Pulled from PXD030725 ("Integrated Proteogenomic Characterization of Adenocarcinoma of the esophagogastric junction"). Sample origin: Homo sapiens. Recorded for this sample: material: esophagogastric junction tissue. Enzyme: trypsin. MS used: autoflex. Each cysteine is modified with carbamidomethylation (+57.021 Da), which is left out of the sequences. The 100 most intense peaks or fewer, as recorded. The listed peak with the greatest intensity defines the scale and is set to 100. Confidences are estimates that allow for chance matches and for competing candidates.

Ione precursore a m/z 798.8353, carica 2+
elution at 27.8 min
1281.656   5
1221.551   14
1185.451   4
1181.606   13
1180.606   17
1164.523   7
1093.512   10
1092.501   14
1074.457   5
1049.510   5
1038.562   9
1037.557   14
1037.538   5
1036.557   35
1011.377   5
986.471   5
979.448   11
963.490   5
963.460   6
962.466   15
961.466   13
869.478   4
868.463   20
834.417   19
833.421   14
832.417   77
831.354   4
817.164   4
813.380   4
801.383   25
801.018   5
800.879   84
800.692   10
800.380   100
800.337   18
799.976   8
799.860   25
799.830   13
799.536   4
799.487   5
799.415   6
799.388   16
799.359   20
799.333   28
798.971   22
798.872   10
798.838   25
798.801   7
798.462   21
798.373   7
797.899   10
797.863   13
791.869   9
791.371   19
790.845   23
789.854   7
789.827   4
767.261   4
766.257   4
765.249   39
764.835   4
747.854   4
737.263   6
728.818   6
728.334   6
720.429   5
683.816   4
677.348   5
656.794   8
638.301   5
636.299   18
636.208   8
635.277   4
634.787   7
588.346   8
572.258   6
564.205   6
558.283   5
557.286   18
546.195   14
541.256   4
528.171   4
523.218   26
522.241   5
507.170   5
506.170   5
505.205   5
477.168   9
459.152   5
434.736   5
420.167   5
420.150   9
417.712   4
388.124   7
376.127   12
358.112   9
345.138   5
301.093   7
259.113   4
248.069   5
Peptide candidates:
  CSQEMEPVITCDK [99%]
PTMs: only the fixed ones; Formula: C63H105N17O25S3; Theoretical neutral mass: 1595.6630 Da; Bonds covered: 7 of 12; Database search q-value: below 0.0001; Species: Homo sapiens; Measured neutral mass: 1595.656 Da; Residues the ladder does not order: C1-S2, P7-V8, T10-K13
Fragment ions: 523.218: y4, 636.299: y5, 832.417: y7, 961.466: y8, 1092.501: y9, 1221.551: y10, 248.069: b2, 376.127: b3, 636.208: b5, 765.249: b6, 1074.457: b9, 505.205: y4-H2O, 358.112: b3-H2O, 789.827: prec-H2O^2+, 798.838: prec^2+, 345.138: internal SQE, 766.257: b6 isotope, 767.261: b6 2nd isotope, 799.333: prec^2+ isotope, 833.421: y7 isotope, 962.466: y8 isotope, 1093.512: y9 isotope